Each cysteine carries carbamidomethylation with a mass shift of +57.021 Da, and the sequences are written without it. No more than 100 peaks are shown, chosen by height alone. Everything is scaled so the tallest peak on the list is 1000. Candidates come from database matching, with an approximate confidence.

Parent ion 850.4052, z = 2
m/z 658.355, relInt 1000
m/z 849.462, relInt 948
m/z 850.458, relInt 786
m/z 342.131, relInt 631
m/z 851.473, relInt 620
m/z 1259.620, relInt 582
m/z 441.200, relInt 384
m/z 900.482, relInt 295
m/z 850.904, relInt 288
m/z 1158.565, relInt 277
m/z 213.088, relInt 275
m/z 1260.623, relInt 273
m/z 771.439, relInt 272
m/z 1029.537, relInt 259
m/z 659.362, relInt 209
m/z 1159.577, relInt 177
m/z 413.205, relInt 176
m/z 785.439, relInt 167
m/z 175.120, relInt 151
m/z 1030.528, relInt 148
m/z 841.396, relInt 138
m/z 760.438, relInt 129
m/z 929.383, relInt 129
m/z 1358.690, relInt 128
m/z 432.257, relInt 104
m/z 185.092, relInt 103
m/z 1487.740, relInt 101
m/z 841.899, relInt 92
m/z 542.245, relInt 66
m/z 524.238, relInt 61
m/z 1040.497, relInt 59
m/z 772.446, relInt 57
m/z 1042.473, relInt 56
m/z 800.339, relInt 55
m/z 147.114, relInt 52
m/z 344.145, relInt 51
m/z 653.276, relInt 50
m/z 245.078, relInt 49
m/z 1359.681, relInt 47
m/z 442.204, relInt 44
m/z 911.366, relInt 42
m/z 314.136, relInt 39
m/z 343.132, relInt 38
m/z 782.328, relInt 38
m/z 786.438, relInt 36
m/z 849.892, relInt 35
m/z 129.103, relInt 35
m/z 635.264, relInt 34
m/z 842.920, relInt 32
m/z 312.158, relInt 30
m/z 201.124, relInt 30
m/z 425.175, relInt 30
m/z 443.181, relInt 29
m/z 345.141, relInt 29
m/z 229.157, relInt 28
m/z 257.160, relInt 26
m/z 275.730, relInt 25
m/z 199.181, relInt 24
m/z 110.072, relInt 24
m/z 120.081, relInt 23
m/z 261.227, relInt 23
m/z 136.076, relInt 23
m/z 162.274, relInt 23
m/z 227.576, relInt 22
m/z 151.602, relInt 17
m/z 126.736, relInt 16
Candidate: PDEVTEEELPEGTVR
Probability correct: 99%
Formula: C71H114N18O30
Monoisotopic mass: 1698.7948 Da
Matched intensity: 63%
Backbone bonds with an ion: 10 of 14
Taxon: Homo sapiens
Residues the ladder does not order: P1-D2, P10-E11, G12-V14
Explained peaks: y(1)+ at 175.120, a(2)+ at 185.092, int(VT) at 201.124, b(2)+ at 213.088, int(DE) at 245.078, y(2)-NH3+ at 257.160, a(3)+ at 314.136, b(3)+ at 342.131, b(3)+ iso1 at 343.132, int(DEV) at 344.145, a(4)+ at 413.205, y(4)+ at 432.257, b(4)+ at 441.200, b(4)+ iso1 at 442.204, b(5)-H2O+ at 524.238, b(5)+ at 542.245, b(6)-H2O+ at 653.276, y(6)+ at 658.355, y(6)+ iso1 at 659.362, y(7)+ at 771.439, y(7)+ iso1 at 772.446, b(7)-H2O+ at 782.328, b(7)+ at 800.339, p-H2O++ at 841.396, p-H2O++ iso1 at 841.899, y(8)+ at 900.482, b(8)-H2O+ at 911.366, b(8)+ at 929.383, y(9)+ at 1029.537, b(9)+ at 1042.473, y(10)+ at 1158.565, y(10)+ iso1 at 1159.577, y(11)+ at 1259.620, y(11)+ iso1 at 1260.623, y(12)+ at 1358.690, y(13)+ at 1487.740

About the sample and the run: Organism of origin: Homo sapiens. Fragmentation | HCD.